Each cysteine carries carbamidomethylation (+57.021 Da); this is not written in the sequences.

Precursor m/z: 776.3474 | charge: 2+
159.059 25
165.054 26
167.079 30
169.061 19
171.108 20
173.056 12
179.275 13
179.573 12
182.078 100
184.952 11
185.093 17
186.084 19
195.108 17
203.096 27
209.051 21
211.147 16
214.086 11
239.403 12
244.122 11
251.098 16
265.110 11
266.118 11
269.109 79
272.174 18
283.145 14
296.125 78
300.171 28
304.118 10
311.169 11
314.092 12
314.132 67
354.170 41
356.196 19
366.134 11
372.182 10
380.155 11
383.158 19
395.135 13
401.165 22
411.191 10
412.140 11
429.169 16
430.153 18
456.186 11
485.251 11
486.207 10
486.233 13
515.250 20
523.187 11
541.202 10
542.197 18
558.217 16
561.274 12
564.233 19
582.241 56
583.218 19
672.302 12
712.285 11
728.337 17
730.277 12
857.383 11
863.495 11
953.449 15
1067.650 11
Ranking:
#1 WLQGNEELPSESY (very strong, 99%)
Modifications: none | Chemical formula: C69H98N16O25 | Calculated mass: 1550.6889 Da | Mass error: -5.6 ppm | Explained intensity: 22% | Backbone bonds with an ion: 6 of 12
Ion assignments: {"y1": 182.08, "y5": 582.24, "b2": 300.17, "b4": 485.25, "b6": 728.34, "b7": 857.38, "y5-H2O": 564.23, "a2": 272.17, "int PSES": 401.17}

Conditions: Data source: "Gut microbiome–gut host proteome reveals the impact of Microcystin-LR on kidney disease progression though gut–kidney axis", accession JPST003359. The proteins underwent trypsin digestion.